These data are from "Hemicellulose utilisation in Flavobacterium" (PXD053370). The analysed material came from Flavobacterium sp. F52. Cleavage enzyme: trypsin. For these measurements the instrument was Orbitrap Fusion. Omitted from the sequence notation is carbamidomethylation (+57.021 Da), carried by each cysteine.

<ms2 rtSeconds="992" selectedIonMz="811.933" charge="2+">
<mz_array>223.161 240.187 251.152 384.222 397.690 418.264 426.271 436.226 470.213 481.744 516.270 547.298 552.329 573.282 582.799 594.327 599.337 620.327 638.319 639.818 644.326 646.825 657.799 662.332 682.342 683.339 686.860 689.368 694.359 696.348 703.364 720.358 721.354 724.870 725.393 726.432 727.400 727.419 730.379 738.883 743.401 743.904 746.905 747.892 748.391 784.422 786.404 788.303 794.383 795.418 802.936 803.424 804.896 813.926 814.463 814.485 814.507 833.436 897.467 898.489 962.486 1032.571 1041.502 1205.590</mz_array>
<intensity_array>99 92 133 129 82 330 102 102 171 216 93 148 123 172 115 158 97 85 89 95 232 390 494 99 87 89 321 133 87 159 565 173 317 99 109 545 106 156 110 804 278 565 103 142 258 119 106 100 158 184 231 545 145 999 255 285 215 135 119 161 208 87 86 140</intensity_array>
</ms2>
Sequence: HLGQHFLKDESIAK
Reliability: very high
Lower-ranked matches: -
Calculated mass: 1621.8576 Da | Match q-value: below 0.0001 | Protein: Ribosomal RNA small subunit methyltransferase A (rsmA, A0AAC9D3F2) | Position in protein: 9-22 | Residues whose order the peaks leave open: G3-Q4
Annotated peaks: 251.152 b2, 418.264 y4, 436.226 b4, 470.213 GQHF internal, 547.298 y5, 573.282 b5, 594.327 y10^2, 638.319 b11-NH3^2, 644.326 y6-H2O, 646.825 b11^2, 662.332 y6, 686.860 y12^2, 694.359 b12-H2O^2, 703.364 b12^2, 720.358 b6, 730.379 b13-NH3^2, 738.883 b13^2, 743.401 y13^2, 802.936 prec-H2O^2, 803.424 prec-NH3^2, 833.436 b7, 1032.571 y9-H2O, 1205.590 b10